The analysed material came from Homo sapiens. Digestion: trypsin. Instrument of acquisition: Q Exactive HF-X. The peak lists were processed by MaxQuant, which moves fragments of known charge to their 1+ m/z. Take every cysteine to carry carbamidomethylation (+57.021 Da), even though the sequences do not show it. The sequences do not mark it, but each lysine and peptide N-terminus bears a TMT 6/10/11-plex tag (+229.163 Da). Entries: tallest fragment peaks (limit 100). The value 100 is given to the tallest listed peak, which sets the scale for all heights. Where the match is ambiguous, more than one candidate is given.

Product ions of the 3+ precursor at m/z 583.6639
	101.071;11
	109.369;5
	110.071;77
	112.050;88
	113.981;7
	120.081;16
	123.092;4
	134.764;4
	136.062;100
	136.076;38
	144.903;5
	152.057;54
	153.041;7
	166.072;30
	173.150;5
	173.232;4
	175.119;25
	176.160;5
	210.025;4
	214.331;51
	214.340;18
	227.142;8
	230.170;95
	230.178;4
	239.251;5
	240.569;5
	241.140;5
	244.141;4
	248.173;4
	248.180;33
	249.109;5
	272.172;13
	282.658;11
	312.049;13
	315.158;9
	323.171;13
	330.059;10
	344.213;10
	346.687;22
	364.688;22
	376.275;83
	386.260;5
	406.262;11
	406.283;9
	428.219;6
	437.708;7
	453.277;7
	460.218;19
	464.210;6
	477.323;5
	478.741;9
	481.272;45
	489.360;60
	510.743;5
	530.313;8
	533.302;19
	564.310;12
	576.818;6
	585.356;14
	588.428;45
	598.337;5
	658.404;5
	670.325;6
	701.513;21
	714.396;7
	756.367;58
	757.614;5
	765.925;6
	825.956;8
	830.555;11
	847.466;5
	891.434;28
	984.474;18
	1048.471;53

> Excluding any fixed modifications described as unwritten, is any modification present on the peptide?
Yes, report oxidation on M3.

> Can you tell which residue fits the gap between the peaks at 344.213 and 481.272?
The observed gap, 137.059, agrees with the residue mass of histidine (H), 137.059.

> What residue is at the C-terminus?
Residue: lysine (K).

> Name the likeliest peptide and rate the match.
* NHM[Oxidation]QYEIVIK (99%)

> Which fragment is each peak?
230.170 [tag ion], 376.275 [y1], 110.071 [imm. H], 489.360 [y2], 756.367 [b4], 1048.471 [b6], 481.272 [b2], 588.428 [y3], 136.076 [imm. Y], 701.513 [y4], 460.218 [b5 2+], 984.474 [b6-CH4SO], 564.310 [b3-CH4SO], 101.071 [imm. Q], 830.555 [y5], 344.213 [b1], 453.277 [a2], 241.140 [b2 2+]

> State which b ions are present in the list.
b1, b2, b4, b5 and b6.